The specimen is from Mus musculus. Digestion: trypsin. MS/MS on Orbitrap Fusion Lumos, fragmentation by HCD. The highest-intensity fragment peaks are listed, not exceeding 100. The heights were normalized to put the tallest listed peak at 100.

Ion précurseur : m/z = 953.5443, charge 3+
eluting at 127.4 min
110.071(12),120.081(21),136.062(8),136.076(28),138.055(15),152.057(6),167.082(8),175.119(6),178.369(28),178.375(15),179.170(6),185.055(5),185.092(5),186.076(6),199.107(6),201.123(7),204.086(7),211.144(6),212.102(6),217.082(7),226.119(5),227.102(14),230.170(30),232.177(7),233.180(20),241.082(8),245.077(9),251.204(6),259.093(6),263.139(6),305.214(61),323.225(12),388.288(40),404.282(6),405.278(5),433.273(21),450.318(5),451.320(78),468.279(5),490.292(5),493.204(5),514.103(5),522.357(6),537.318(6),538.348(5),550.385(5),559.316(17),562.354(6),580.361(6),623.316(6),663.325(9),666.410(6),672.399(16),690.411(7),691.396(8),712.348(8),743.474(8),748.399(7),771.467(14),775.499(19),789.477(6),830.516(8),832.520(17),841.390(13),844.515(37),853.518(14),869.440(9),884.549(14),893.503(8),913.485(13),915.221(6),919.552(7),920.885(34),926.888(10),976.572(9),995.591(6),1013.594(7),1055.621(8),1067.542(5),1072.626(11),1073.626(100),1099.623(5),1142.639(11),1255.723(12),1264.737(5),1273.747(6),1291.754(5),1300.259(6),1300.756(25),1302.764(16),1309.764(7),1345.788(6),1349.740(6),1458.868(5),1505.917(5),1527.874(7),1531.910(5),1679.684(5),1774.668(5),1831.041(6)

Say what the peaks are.
451.320 y1 | 775.499 y4 | 832.520 y5 | 919.552 y6 | 976.572 y7 | 1073.626 y8 | 537.318 y8++ | 1505.917 y9 | 995.591 y13++ | 433.273 b1 | 490.292 b2 | 869.440 b5 | 893.503 b10++ | 1055.621 y8-H2O | 559.316 b3-H3PO4 | 672.399 b4-H3PO4 | 771.467 b5-H3PO4 | 884.549 b6-H3PO4 | 1013.594 b7-H3PO4 | 1142.639 b8-H3PO4 | 1255.723 b9-H3PO4 | 844.515 b10-H3PO4++ | 405.278 a1 | 920.885 parent-H3PO4+++ | 305.214 tag ion

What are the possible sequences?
{"(tmtpro)-QGS(ph)LVLEELK(tmtpro)PGSGPNLK(tmtpro)": "almost certain, 99%"}

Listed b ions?
b1, b2, b5 and b10.

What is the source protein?
Leukosialin (Spn, P15702), residues 345 to 362.

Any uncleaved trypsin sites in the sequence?
None.